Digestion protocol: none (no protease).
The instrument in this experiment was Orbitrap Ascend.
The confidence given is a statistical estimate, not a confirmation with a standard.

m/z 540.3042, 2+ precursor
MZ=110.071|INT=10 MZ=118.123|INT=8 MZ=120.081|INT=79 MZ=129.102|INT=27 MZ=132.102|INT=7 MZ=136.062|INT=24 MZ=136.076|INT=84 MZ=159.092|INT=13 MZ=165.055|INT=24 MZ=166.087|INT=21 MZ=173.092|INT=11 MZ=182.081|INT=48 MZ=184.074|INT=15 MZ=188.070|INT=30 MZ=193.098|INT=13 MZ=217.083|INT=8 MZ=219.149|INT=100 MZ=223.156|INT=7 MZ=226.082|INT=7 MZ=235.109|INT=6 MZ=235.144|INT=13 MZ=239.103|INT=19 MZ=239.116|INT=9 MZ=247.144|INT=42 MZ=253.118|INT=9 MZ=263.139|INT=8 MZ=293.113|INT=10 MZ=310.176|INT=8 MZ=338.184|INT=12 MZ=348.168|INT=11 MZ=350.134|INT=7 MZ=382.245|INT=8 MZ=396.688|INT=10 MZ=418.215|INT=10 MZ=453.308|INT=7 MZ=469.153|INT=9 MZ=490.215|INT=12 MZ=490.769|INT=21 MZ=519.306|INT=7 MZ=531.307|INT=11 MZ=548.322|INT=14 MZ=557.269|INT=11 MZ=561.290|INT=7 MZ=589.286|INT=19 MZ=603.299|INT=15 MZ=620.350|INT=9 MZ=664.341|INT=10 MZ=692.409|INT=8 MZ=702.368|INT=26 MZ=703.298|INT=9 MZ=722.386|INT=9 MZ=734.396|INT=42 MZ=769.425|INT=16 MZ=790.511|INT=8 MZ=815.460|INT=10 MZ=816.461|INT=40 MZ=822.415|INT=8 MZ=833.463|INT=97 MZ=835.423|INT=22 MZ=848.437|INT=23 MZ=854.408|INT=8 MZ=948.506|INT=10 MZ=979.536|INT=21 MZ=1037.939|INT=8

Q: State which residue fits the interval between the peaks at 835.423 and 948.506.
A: Gap: 113.083 | Match: leucine or isoleucine (L/I) | Residue mass: 113.084

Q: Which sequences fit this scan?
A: VFVNTHHIL
Estimated probability: 0.99

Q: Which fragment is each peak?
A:
imm H: 110.071
imm F: 120.081
y1: 132.102
a2: 219.149
b2: 247.144
y3: 382.245
b7²⁺: 418.215
int NTHH: 490.215
y8²⁺: 490.769
y4: 519.306
y5: 620.350
y6: 734.396
y7-H2O: 815.460
y7: 833.463
b7: 835.423
b8: 948.506

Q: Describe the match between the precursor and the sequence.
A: Error in ppm: +1.4 (calculated m/z 540.3035).

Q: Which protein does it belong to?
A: N-acetyllactosaminide beta-1,3-N-acetylglucosaminyltransferase 2 (B3GNT2, Q9NY97), residues 248 to 256.

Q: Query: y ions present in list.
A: y1, y3, y4, y5, y6, y7 and y8.